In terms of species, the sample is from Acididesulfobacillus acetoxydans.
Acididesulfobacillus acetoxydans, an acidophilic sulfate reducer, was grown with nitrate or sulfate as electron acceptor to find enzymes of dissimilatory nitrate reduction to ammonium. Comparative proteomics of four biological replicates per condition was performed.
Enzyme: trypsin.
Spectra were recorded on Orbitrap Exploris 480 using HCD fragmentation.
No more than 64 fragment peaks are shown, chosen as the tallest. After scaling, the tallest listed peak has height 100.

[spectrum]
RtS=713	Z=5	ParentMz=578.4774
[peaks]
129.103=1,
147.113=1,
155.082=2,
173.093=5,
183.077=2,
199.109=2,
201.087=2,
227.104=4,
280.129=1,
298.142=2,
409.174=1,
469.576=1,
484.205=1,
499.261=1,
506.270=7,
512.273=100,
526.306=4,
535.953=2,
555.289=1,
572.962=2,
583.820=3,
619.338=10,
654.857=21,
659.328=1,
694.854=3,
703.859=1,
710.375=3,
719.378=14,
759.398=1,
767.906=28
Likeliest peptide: ETGDFSRVKDEAGGGQGAEAGGKEPGEPR, probability 0.60
Measured neutral mass: 2887.351 Da
Peak annotations: 499.261 y10++, 555.289 y5